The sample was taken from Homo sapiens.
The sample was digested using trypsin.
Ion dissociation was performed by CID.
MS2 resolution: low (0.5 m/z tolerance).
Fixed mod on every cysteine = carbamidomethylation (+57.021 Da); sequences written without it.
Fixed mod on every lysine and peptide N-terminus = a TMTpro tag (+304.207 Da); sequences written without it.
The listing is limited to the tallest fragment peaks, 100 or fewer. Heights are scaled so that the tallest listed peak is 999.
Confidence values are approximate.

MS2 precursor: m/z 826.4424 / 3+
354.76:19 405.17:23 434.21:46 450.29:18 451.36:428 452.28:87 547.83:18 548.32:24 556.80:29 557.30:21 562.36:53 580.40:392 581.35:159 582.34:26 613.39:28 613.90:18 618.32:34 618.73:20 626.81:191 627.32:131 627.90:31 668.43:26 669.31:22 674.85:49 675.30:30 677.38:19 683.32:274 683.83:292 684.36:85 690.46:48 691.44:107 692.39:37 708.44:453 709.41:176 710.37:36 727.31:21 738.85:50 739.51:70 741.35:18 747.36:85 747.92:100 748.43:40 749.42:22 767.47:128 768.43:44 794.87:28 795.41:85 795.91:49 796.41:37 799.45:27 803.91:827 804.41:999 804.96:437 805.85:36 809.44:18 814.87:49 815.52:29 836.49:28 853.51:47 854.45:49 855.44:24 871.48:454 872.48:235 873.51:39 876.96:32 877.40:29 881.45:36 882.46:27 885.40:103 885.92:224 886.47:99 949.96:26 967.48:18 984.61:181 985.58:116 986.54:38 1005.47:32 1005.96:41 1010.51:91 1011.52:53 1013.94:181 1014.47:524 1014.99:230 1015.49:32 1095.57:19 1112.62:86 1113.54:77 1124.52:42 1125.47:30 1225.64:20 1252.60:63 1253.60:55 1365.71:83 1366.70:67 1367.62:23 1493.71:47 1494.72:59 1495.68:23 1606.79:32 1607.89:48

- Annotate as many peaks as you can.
  y1 +K (451.36), y2 +E (580.40), y3 +Q (708.44), y4 +Y (871.48), y5 +L (984.61), y6 +Q (1112.62), y6(2+) (556.80), y7 +L (1225.64), y7(2+) (613.39), b1 +E (434.21), b3 +FS (668.43), b4 +V (767.47), b5 +N (881.45), b6 +E (1010.51), b7 +N (1124.52), b8 +Q (1252.60), b8(2+) (626.81), b9 +L (1365.71), b9(2+) (683.83), b10 +Q (1493.71), b10(2+) (747.36), b11 +L (1606.79), b11(2+) (804.41), b12(2+) +Y (885.92), b14(2+) +QE (1014.47), y2-H2O (562.36), y3-H2O (690.46), y3-NH3 (691.44), y4-NH3 (854.45), b11-H2O(2+) or b11-NH3(2+) (795.41), y1 13C (452.28), y3-NH3 13C (692.39), y3 13C (709.41), b4 13C (768.43), y4-NH3 13C (855.44), y4 13C (872.48), y5 13C (985.58), b6 13C (1011.52), b7 13C (1125.47), b8 13C (1253.60), b9 13C (1366.70)

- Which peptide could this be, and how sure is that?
  EFSVNENQLQLYQEK
Assignment confidence: 99%

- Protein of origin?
  1-phosphatidylinositol 4,5-bisphosphate phosphodiesterase gamma-2 (PLCG2, P16885), residues 1234 to 1248.

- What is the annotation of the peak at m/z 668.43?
  The ion b3 accounts for m/z 668.43: the first 3 residues (EFS), charge 1+.

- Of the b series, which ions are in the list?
  b1, b3, b4, b5, b6, b7, b8, b9, b10, b11, b12 and b14.

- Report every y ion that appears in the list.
  y1, y2, y3, y4, y5, y6 and y7.